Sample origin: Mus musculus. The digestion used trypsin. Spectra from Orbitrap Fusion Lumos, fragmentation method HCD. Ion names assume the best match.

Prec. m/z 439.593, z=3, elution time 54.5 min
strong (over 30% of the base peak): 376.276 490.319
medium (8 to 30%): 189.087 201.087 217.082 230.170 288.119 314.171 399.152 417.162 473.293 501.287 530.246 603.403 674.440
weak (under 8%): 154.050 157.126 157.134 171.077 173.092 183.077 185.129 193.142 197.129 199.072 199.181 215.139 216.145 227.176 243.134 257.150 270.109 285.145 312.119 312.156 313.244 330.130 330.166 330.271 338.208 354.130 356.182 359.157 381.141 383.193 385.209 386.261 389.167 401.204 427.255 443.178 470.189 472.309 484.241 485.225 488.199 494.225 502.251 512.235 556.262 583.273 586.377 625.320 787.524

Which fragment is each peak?
| m/z | ion |
|---|---|
| 376.276 | y1 +K(tmt) |
| 490.319 | y2 +N |
| 603.403 | y3 +I |
| 674.440 | y4 +A |
| 787.524 | y5 +L |
| 217.082 | b2 +SE |
| 288.119 | b3 +A |
| 417.162 | b4 +E |
| 530.246 | b5 +I |
| 472.309 | y2-H2O |
| 473.293 | y2-NH3 |
| 586.377 | y3-NH3 |
| 199.072 | b2-H2O |
| 270.109 | b3-H2O |
| 399.152 | b4-H2O |
| 512.235 | b5-H2O |
| 625.320 | b6-H2O |
| 189.087 | a2 |
| 389.167 | a4 |
| 502.251 | a5 |
| 157.134 | int. LA-CO |
| 173.092 | int. EA-CO |
| 183.077 | int. EA-H2O |
| 185.129 | int. LA |
| 199.181 | int. IL-CO |
| 201.087 | int. EA |
| 215.139 | int. EI-CO |
| 227.176 | int. IL |
| 243.134 | int. EI |
| 312.119 | int. EAE-H2O |
| 314.171 | int. AEI |
| 330.130 | int. EAE |
| 427.255 | int. AEIL |
| 230.170 | intact tag |

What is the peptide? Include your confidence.
1. SEAEILAINK(tmt) - confident, 99%